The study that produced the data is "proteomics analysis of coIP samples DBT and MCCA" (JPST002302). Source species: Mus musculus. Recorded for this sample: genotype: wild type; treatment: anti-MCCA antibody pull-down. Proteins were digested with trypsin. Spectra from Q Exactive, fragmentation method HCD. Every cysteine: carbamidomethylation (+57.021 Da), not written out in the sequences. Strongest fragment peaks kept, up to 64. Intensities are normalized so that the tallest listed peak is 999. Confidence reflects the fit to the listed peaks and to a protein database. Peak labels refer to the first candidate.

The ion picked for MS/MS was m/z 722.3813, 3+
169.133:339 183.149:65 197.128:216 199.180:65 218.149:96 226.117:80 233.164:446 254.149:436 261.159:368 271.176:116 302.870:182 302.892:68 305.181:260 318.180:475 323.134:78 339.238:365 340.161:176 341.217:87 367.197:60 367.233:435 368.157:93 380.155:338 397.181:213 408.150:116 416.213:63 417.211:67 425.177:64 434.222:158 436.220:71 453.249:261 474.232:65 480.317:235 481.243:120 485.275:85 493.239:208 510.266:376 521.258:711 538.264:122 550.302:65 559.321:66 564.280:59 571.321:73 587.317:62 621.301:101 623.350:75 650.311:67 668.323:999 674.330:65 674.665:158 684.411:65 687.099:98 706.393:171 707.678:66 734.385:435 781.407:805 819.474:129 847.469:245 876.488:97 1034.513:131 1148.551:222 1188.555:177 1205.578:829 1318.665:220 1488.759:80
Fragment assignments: y2 (218.149), y3 (305.181), y4 (434.222), y5 (521.258), y6 (668.323), y7 (781.407), y10 (1034.513), y11 (1148.551), y12 (1205.578), y13 (1318.665), y15 (1488.759), b2 (261.159), b3 (318.180), b4 (481.243), b7 (734.385), b8 (847.469), y4-18 (416.213), y6-18 (650.311), y12-17 (1188.555), a2 (233.164), a4 (453.249), a7 (706.393), a8 (819.474), internal PV-28 (169.133), internal PV (197.128), internal PVG (254.149), internal GIIG (341.217), internal N(-nh3)GVL (367.197), internal PVGI (367.233), internal FGY (368.157), internal GYPV (417.211), internal PVGII (480.317)
Top hit: IFGYPVGIIGNN(-nh3)GVLFSESAK (low); or IFGYPVGIIGN(-nh3)NGVLFSESAK (very low)
Measured neutral mass: 2164.122 Da